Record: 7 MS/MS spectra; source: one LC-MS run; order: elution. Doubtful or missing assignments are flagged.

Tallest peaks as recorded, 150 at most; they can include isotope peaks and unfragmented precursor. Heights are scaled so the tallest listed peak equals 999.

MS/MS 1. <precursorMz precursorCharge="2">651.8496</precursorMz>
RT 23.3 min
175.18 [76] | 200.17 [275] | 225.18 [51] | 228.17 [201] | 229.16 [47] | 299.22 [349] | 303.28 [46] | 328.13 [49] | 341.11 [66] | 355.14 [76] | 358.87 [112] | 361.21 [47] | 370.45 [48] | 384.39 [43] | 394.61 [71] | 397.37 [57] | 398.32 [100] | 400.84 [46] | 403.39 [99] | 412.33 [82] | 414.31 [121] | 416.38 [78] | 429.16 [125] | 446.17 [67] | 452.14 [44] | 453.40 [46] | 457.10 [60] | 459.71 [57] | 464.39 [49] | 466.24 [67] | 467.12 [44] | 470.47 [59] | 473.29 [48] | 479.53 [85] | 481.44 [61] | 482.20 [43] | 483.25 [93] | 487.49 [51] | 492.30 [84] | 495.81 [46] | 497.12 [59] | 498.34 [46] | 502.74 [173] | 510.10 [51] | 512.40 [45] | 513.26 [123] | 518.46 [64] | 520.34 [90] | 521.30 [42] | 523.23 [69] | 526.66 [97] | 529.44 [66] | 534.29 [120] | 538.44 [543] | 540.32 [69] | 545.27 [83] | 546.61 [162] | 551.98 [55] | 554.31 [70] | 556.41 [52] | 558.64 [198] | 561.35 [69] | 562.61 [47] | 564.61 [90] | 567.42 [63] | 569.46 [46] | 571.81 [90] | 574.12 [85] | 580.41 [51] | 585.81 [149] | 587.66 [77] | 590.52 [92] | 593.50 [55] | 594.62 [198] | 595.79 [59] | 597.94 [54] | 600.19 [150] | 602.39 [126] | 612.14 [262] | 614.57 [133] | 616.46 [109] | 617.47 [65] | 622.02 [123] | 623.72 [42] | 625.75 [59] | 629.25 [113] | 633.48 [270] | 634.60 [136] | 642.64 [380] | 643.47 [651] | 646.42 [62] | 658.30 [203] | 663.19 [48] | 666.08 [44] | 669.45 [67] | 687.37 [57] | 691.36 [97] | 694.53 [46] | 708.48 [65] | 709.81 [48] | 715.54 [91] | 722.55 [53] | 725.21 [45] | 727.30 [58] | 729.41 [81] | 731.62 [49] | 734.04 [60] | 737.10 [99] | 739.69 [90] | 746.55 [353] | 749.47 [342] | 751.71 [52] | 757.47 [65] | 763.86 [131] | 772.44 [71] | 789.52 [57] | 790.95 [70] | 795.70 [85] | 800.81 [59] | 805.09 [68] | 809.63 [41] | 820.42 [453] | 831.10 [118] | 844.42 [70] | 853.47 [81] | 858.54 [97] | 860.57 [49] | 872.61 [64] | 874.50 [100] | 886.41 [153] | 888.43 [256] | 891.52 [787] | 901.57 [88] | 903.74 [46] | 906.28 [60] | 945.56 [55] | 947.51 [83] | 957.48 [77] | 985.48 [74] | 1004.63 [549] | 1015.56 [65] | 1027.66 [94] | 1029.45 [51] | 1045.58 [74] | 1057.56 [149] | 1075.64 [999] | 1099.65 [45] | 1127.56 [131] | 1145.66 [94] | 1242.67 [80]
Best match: NIAIAAHVDH(cam)GK
Probability: 0.60
Not ruled out: NIAIAAHVD(cam)HGK (0.15)
Annotation (first sequence):
mz,ion
200.17,a2
228.17,b2
299.22,b3
384.39,a4
398.32,y3
412.33,b4
466.24,b5-NH3
483.25,b5
513.26,y4
538.44,y10 2+
554.31,b6
642.64,p-H2O 2+
691.36,b7
749.47,y6
772.44,b8-H2O
820.42,y7
874.50,y8-NH3
888.43,b9-NH3
891.52,y8
1004.63,y9
1057.56,y10-H2O
1075.64,y10
1099.65,b10

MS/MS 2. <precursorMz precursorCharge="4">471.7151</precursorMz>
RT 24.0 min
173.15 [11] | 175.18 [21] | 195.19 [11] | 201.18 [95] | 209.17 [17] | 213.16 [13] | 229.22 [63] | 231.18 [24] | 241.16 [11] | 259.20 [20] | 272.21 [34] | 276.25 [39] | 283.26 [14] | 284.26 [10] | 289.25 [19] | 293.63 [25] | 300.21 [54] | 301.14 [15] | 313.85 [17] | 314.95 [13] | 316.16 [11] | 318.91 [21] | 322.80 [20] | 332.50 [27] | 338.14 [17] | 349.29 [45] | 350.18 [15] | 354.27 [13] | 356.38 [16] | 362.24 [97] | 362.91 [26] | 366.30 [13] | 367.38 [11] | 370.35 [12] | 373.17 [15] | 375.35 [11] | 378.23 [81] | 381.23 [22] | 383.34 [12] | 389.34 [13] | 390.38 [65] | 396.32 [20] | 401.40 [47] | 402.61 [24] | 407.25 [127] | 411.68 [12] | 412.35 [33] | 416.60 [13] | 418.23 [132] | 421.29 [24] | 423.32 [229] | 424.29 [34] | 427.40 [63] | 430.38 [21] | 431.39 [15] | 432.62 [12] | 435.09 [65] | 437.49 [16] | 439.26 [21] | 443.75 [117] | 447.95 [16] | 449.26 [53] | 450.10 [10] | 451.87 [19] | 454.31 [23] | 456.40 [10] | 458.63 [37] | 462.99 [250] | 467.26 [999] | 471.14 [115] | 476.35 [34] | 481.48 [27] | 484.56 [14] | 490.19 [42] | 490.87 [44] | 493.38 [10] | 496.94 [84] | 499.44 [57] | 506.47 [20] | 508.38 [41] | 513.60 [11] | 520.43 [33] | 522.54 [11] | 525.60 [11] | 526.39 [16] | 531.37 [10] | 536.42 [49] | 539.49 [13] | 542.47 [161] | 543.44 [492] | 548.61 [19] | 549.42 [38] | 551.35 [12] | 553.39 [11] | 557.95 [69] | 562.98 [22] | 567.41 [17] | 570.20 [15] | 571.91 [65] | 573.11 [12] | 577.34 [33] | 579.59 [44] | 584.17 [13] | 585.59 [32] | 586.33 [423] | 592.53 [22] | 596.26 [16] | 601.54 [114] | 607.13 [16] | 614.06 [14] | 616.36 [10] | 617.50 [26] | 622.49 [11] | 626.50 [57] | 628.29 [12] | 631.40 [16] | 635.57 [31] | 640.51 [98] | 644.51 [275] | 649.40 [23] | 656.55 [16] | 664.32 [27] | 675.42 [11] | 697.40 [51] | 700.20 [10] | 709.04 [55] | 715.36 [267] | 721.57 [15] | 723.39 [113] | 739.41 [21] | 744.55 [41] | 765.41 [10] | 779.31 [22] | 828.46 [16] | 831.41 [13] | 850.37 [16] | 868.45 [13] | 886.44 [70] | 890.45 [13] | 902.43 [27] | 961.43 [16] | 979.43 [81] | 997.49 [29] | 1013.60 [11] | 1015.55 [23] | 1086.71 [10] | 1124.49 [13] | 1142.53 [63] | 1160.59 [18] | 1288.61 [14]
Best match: EEHAKSDAEYHYFTR at M+1
Probability: 0.99
Modifications: none
Monoisotopic mass: 1881.8282 Da
Bonds covered: 12 of 14
Stretches of unproven order: K5-S6
Annotation:
mz,ion
175.18,y1
231.18,a2
276.25,y2
293.63,y4 2+
362.24,y5 2+
378.23,b3-H2O
423.32,y3
424.29,y3 iso1
439.26,a4
443.75,y6 2+
449.26,b4-H2O
450.10,b4-H2O iso1
496.94,y12 3+
508.38,y7 2+
542.47,y13 3+
543.44,y8 2+
577.34,b5-H2O
586.33,y4
601.54,y9 2+
640.51,b11-H2O 2+
649.40,b11 2+
664.32,b6-H2O
709.04,y11 2+
723.39,y5
744.55,y12 2+
886.44,y6
979.43,b9-H2O
997.49,b9
1015.55,y7
1142.53,b10-H2O

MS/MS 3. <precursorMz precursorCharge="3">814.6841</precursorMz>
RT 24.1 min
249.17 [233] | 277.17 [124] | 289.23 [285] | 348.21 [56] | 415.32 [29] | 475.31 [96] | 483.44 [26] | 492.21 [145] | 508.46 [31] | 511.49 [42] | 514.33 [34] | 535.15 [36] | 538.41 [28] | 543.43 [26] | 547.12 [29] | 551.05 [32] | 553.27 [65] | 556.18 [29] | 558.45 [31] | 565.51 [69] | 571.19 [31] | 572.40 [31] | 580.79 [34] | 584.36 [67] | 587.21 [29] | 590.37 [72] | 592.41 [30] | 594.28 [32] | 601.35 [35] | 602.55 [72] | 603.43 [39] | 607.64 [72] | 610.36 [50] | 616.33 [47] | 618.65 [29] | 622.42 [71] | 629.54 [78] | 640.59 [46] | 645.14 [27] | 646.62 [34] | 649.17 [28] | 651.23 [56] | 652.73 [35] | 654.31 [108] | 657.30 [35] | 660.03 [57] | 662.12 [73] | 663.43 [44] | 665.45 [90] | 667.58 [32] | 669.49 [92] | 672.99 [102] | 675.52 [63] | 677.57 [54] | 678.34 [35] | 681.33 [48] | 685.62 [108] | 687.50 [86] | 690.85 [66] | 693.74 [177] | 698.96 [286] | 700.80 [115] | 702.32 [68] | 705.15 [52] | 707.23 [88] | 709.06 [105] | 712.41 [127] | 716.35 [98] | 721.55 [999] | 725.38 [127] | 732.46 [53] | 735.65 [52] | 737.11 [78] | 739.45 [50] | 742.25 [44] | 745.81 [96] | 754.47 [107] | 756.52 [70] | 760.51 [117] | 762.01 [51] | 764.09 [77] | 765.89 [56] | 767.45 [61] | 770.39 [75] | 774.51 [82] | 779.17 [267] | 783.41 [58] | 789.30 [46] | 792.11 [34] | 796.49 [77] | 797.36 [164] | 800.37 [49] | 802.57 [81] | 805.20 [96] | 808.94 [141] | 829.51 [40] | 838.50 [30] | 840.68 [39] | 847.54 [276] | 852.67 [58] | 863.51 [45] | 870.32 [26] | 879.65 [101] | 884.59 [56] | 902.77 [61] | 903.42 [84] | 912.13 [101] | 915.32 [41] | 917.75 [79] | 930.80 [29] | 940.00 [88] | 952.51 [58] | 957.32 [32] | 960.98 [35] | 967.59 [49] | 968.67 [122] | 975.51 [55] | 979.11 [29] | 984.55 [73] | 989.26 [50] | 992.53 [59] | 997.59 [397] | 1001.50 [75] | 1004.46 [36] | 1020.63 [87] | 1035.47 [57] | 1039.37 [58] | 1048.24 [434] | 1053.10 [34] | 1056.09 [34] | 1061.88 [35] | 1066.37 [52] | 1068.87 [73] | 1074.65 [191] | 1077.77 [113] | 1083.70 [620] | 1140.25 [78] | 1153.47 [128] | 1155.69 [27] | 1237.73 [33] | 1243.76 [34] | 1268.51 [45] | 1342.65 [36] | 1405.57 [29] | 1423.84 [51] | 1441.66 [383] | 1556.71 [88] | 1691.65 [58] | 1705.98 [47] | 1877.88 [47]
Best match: YLATGNEHDPTGH(cam)IC(cam)EDADNR
Probability: 0.70
Annotation:
mz,ion
249.17,a2
277.17,b2
289.23,y2
348.21,b3
475.31,y4
590.37,y5
622.42,y10 2+
665.45,y17 3+
672.99,y11 2+
712.41,y12-H2O 2+
721.55,y12 2+
760.51,y20 3+
779.17,y13 2+
808.94,p-H2O 3+
847.54,y14 2+
912.13,y15 2+
992.53,y8
997.59,y17 2+
1001.50,b9
1048.24,y18 2+
1074.65,y19-H2O 2+
1077.77,b19 2+
1083.70,y19 2+
1441.66,y12
1556.71,y13

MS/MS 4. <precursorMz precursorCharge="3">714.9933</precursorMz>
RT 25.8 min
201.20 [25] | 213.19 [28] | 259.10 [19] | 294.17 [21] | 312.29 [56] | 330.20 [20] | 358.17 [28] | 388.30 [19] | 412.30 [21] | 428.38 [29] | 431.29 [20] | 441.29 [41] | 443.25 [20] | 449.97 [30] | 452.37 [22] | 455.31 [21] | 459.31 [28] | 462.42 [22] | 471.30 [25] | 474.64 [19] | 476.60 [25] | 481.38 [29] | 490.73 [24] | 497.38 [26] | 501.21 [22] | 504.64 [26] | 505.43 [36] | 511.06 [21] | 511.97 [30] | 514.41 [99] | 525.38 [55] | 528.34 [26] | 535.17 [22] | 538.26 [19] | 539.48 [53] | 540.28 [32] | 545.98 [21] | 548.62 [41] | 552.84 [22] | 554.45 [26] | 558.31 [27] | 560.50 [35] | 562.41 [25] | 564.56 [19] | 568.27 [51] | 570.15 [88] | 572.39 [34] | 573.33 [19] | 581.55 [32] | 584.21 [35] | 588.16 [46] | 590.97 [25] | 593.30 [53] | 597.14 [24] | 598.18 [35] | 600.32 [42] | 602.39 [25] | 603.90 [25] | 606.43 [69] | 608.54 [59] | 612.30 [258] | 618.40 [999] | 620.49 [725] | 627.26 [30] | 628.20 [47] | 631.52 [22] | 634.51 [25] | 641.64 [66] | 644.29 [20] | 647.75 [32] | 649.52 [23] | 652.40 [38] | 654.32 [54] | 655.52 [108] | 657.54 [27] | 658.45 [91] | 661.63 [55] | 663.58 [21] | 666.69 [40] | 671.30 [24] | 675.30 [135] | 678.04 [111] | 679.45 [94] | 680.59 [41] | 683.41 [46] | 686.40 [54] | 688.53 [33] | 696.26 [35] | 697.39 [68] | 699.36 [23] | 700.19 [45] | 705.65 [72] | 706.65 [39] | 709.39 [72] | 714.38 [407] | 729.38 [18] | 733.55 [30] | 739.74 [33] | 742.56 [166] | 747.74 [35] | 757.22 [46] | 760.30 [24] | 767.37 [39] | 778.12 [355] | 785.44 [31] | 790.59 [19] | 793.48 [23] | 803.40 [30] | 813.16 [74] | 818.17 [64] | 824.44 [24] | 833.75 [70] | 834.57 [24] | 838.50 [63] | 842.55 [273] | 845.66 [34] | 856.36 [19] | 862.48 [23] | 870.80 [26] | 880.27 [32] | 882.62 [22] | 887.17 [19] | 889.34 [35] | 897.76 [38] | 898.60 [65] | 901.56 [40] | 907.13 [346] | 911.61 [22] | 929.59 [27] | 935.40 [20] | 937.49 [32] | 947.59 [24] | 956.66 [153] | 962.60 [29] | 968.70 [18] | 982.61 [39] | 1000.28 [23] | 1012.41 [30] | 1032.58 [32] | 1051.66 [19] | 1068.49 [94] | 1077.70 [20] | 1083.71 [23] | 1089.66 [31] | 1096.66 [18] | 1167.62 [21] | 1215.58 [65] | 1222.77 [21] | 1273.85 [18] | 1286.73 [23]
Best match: ETVEEAEDPDENPDRLAGR at M+1
Probability: 0.99
Modifications: none
Monoisotopic mass: 2140.9509 Da
Bonds covered: 9 of 18
Stretches of unproven order: E1-T2, P9-D10, E11-D14, R15-R19
Annotation:
mz,ion
330.20,b3
459.31,b4
514.41,y9 2+
570.15,b5-H2O
572.39,y5
588.16,b5
620.49,y11 2+
678.04,y12 2+
742.56,y13 2+
778.12,y14 2+
842.55,y15 2+
907.13,y16 2+
956.66,y17 2+

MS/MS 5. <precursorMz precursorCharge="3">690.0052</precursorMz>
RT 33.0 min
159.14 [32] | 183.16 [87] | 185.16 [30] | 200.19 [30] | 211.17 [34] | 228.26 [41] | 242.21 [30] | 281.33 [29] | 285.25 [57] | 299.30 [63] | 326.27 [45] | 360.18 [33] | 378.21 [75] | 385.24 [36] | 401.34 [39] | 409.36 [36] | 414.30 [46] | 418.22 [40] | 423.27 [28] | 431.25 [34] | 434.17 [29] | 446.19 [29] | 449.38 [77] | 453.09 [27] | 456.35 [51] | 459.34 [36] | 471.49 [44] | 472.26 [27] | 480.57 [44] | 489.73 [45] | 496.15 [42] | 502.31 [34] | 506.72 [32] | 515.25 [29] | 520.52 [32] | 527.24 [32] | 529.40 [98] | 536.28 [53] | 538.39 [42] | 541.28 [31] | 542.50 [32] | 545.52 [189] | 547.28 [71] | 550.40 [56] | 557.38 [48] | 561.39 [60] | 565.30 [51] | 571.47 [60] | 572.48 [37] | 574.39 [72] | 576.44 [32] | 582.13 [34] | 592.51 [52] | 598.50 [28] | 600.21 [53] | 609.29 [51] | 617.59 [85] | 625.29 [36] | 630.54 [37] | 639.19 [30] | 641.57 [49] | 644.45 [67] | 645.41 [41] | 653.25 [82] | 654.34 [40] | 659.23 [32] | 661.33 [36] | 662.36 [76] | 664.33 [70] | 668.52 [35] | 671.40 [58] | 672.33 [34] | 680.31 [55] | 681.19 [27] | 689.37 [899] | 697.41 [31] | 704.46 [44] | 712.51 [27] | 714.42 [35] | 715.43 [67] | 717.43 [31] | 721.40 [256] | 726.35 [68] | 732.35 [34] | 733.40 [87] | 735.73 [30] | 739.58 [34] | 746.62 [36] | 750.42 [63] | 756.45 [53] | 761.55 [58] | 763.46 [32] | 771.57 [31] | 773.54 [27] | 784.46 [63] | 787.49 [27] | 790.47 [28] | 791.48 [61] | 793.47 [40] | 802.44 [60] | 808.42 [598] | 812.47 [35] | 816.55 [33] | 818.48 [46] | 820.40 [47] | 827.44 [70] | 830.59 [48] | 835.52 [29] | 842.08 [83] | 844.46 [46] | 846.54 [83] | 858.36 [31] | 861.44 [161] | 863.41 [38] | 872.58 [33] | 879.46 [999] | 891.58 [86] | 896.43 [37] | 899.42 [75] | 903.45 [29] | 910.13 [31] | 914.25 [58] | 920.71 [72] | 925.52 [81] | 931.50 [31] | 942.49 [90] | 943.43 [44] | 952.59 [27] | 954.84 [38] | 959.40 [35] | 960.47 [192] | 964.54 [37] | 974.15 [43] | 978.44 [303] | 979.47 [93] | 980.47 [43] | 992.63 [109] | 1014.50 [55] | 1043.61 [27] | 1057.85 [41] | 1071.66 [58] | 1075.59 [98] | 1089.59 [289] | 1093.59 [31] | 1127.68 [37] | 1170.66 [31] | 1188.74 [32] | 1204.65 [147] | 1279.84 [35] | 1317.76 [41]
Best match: GTSATFNALDPIASGNTASGSK at M+1
Probability: 0.99
Modifications: none
Monoisotopic mass: 2065.9916 Da
Bonds covered: 14 of 21
Stretches of unproven order: G1-T2, S3-T5, N7-A8, S19-K22
Annotation:
mz,ion
159.14,b2
378.21,y4
418.22,b5
449.38,y5
529.40,b11-H2O 2+
545.52,y12 2+
550.40,y6
565.30,b6
664.33,y7
721.40,y8
733.40,b8-NH3
750.42,b8
808.42,y9
846.54,b9-NH3
861.44,y10-H2O
863.41,b9
879.46,y10
960.47,b10-H2O
978.44,b10
979.47,b10 iso1
992.63,y11
1075.59,b11
1089.59,y12
1204.65,y13
1317.76,y14

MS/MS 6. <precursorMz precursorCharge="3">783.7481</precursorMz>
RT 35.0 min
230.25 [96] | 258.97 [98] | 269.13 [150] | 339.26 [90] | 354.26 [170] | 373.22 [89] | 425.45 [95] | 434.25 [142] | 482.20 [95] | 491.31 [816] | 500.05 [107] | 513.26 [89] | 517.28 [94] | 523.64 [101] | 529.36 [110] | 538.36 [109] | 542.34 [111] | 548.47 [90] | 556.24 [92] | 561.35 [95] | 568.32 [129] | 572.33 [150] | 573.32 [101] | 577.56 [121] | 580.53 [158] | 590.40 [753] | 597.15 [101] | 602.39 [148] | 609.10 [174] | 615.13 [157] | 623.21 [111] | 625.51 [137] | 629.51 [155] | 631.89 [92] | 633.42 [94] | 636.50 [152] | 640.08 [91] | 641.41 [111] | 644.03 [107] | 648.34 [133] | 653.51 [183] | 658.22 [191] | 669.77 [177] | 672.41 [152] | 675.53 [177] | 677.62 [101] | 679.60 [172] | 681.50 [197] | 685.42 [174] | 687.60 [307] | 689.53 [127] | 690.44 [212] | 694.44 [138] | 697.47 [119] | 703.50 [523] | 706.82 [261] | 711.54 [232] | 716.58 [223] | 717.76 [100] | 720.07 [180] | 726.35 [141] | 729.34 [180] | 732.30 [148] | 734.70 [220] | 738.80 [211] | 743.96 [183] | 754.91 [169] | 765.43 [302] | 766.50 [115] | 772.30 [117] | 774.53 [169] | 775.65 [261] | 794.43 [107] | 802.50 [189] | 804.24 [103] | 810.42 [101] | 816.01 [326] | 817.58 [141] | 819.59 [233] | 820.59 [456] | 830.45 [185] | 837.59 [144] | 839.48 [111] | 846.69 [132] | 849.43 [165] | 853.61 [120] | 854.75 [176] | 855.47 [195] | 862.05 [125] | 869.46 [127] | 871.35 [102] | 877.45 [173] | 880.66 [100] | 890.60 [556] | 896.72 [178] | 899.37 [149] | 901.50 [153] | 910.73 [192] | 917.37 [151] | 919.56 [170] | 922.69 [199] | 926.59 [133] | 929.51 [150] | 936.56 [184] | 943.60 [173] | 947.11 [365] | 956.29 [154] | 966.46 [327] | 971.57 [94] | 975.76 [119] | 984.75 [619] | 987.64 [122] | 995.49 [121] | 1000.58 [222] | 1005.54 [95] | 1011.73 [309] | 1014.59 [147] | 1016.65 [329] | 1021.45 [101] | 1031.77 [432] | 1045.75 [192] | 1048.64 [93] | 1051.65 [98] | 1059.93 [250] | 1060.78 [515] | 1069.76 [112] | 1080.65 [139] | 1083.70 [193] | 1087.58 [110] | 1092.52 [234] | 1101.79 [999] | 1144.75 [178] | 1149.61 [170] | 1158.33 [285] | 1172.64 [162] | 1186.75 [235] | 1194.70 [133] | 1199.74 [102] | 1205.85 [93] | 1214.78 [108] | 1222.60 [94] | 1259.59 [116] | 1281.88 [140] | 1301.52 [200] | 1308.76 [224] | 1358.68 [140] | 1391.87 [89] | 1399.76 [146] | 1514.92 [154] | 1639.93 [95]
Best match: GPNIGDVPLKD(cam)GIDVDGGEALLK
Probability: 0.50
Not ruled out: GPNIGDVPLK(cam)DGIDVDGGEALLK (0.10); GPNIGDVPLKDGID(cam)VDGGEALLK (0.10)
Annotation (first sequence):
mz,ion
269.13,b3
373.22,y3
653.51,b7
687.60,y7
743.96,y14 2+
774.53,b15 2+
802.50,y8
901.50,y9
947.11,y18-H2O 2+
956.29,y18 2+
984.75,y19 2+
1016.65,y10
1045.75,b21 2+
1186.75,y12
1358.68,y13

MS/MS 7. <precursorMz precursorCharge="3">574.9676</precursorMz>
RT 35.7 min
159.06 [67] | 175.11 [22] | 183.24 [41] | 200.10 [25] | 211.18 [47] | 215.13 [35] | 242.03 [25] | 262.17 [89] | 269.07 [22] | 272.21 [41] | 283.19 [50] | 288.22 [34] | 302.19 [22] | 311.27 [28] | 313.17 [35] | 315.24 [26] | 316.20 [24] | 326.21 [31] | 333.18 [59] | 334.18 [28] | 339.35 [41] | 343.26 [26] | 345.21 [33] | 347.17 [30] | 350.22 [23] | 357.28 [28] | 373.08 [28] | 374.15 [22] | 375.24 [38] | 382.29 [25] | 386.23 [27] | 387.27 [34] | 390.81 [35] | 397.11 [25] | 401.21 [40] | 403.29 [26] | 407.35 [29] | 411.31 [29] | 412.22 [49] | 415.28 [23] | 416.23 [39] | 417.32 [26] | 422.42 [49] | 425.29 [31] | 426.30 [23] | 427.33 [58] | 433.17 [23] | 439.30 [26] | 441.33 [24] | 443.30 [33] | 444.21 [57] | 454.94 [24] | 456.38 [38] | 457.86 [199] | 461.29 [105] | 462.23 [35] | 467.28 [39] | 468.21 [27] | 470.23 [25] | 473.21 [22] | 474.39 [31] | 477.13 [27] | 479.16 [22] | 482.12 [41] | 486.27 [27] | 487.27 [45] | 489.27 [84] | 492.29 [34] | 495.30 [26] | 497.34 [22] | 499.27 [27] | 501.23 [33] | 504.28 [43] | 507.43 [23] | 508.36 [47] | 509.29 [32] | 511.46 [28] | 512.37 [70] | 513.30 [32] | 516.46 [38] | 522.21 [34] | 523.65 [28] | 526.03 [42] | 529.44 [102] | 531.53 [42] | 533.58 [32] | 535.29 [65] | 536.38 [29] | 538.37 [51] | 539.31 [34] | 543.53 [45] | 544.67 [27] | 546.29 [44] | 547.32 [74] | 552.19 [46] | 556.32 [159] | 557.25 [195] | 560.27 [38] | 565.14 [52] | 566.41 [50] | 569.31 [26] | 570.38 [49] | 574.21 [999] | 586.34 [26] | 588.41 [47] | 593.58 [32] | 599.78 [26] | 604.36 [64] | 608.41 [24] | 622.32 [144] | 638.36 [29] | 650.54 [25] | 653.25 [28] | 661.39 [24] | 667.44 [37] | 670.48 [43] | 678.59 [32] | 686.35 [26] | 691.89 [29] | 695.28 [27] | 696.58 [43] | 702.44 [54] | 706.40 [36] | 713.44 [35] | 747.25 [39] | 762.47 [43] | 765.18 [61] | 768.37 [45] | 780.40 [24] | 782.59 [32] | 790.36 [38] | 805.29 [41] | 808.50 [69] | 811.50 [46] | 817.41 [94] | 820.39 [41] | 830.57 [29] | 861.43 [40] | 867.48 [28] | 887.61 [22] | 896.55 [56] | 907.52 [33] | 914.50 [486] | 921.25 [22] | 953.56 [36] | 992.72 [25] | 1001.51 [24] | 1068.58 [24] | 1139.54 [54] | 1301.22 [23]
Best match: LPPLNSWPDNVNLDK at M+1
Probability: 0.99
Modifications: none
Monoisotopic mass: 1720.8784 Da
Bonds covered: 10 of 14
Stretches of unproven order: L1-P2, P3-N5, D14-K15
Annotation:
mz,ion
159.06,imm(W)
183.24,a2
211.18,b2
262.17,y2
357.28,y3-H2O
375.24,y3
403.29,b4-H2O
444.21,b8-H2O 2+
457.86,y8 2+
489.27,y4
535.29,b5
536.38,b5 iso1
570.38,y5-H2O
588.41,y5
604.36,b6-H2O
622.32,b6
702.44,y6
808.50,b7
817.41,y7
914.50,y8

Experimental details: Conditions of this sample: run type: fraction series; organism: Candidatus Nanohaloarchaeum antarcticus with Halorubrum lacusprofundi (enrichment co-culture); material: cells (whole cell protein extract); extract: SDS-PAGE gel slice, in-gel trypsin digest; fraction: gel slice 95-175 kDa. Cleavage enzyme: trypsin. MS instrument: Orbitrap Fusion Lumos. Fragment tolerance: 0.5 m/z.